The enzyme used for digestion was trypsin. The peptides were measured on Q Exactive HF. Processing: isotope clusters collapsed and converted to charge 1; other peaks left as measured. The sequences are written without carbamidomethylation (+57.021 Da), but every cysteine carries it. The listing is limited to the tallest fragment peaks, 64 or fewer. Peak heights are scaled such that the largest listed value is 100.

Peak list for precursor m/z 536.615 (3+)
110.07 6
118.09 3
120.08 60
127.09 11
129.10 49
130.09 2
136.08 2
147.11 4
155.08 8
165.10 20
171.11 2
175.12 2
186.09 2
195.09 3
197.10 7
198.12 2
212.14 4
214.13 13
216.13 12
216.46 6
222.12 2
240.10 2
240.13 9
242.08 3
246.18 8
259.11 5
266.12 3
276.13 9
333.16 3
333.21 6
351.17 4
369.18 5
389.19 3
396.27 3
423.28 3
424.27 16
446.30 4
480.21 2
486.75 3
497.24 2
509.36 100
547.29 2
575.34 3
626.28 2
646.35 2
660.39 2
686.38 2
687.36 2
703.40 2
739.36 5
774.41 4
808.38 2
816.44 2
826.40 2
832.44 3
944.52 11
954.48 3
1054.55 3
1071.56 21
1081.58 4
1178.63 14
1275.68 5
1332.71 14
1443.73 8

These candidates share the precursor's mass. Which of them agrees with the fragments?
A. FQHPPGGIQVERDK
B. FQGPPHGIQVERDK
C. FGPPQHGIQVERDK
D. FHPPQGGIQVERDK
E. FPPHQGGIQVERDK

The answer is FQGPPHGIQVERDK, option B. Matching the b and y ions to the spectrum gives 7 for A, 11 for B, 6 for C, 5 for D and 5 for E.

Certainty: confident, 99%
Labelled peaks:
110.07: imm H
120.08: imm F
129.10: y1-H2O
130.09: y1-NH3
147.11: y1
259.11: b2-NH3
276.13: b2
333.16: b3
389.19: int. GPPH
547.29: y4
646.35: y5
774.41: y6
944.52: y8
1081.58: y9
1178.63: y10
1275.68: y11
1332.71: y12